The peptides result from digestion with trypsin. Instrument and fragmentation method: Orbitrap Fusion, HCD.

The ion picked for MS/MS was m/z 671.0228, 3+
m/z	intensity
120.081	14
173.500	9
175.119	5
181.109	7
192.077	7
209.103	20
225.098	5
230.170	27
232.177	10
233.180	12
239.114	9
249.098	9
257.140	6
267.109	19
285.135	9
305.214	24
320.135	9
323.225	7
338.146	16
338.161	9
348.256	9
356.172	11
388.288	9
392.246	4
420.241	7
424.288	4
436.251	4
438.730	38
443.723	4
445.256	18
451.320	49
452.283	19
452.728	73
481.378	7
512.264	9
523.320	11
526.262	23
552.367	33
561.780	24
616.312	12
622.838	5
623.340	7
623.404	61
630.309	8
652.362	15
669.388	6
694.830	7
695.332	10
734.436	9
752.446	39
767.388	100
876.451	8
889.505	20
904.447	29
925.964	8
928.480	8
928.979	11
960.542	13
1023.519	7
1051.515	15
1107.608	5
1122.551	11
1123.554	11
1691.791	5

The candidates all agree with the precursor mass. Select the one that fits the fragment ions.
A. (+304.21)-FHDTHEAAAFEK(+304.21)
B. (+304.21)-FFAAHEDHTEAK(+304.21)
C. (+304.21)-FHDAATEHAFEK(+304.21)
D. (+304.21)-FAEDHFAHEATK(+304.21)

D, namely (+304.21)-FAEDHFAHEATK(+304.21). Matched ions (b and y): 2 for A, 8 for B, 2 for C and 21 for D.

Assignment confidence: 0.99
Fragment assignments: 120.081 -> imm. F, 181.109 -> int. AH-28, 209.103 -> int. AH, 239.114 -> int. HE-28, 249.098 -> int. HE-18, 257.140 -> int. HF-28, 267.109 -> int. HE, 285.135 -> int. HF, 305.214 -> whole tag, 320.135 -> int. AHE-18, 338.146 -> int. AHE, 356.172 -> int. HFA, 424.288 -> a1, 436.251 -> y5-18^2, 443.723 -> b5-18^2, 445.256 -> y5^2, 451.320 -> y1, 452.283 -> b1, 452.728 -> b5^2, 523.320 -> b2, 526.262 -> b6^2, 552.367 -> y2, 561.780 -> b7^2, 622.838 -> y8^2, 623.340 -> y8^2 M+1, 623.404 -> y3, 630.309 -> b8^2, 652.362 -> b3, 694.830 -> b9^2, 695.332 -> b9^2 M+1, 734.436 -> y4-18, 752.446 -> y4, 767.388 -> b4, 876.451 -> a5, 889.505 -> y5, 904.447 -> b5, 960.542 -> y6, 1023.519 -> a6, 1051.515 -> b6, 1107.608 -> y7, 1122.551 -> b7, 1123.554 -> b7 M+1